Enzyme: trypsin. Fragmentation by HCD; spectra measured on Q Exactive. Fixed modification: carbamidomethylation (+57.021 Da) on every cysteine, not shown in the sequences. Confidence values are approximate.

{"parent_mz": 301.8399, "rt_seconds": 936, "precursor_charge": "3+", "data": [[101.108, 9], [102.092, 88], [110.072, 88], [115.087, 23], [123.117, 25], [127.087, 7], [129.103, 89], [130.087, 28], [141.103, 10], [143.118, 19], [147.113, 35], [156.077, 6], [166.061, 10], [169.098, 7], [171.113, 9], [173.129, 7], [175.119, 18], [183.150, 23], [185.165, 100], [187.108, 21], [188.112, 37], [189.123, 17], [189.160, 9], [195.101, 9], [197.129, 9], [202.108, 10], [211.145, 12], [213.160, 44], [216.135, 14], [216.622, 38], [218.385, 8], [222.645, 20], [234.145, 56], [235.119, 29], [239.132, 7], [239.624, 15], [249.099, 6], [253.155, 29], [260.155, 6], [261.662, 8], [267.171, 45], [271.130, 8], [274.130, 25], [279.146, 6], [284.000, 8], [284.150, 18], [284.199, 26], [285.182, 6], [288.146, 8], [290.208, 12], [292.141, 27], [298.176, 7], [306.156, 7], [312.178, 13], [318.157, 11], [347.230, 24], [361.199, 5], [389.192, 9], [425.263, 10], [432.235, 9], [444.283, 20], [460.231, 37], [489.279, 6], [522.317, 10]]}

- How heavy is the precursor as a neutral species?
  M = (m/z − 1.00728) × 3 = 902.498 Da.

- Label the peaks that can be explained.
  147.113 = y1 +K, 234.145 = y2 +S, 347.230 = y3 +L, 444.283 = y4 +P, 222.645 = y4++, 292.141 = b3 +GPH, 389.192 = b4 +P, 195.101 = b4++, 460.231 = b5 +A, 279.146 = b6++ +P, 129.103 = y1-H2O, 130.087 = y1-NH3, 216.135 = y2-H2O, 298.176 = y6-NH3++, 274.130 = b3-H2O, 127.087 = a2, 361.199 = a4, 432.235 = a5, 306.156 = internal HPA, 101.108 = imm. K, 110.072 = imm. H

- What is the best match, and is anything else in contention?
    GPHPAPLSK: 99%

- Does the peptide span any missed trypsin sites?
  None were missed.

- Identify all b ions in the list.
  b3, b4, b5 and b6.